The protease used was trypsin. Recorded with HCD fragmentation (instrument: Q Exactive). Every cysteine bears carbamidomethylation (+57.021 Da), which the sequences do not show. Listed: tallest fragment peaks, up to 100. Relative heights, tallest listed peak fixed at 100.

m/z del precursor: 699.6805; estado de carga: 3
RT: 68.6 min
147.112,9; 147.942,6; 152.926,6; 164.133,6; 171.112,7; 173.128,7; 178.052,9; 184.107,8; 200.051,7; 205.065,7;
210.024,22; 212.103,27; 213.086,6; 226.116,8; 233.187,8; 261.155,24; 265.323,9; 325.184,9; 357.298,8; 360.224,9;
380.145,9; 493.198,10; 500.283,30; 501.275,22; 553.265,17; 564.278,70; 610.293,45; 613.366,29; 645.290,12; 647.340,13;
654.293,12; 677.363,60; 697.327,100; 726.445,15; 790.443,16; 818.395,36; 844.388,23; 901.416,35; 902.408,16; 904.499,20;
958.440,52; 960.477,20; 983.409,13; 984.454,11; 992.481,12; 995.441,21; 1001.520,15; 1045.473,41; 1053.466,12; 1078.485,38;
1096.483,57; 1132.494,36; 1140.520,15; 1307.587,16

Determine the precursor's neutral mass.
Using (m/z − 1.00728) × 3, the mass is 2096.020 Da.

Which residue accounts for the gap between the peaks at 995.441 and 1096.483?
The match is threonine (T): gap 101.042, residue mass 101.048.

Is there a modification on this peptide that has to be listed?
Yes, namely oxidation on M16.

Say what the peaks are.
y_1 +K (147.112), y_2 +N (261.155), y_3 +V (360.224), y_5 +GM(ox) (564.278), y_6 +L (677.363), y_7 +I (790.443), y_8 +N (904.499), y_9^2 +P (501.275), y_18^2 (992.481), b_2 +IG (171.112), b_9 (995.441), b_10 +T (1096.483), b_12 +PN (1307.587), b_12^2 (654.293), y_5-CH4SO (500.283), y_6-CH4SO (613.366), y_7-CH4SO (726.445), y_18-CH4SO^2 (960.477), b_10-H2O (1078.485), b_12-H2O^2 (645.290), int PNI (325.184)

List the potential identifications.
IGQTVEHDDTPNILGM(ox)VNK
Probability correct: 99%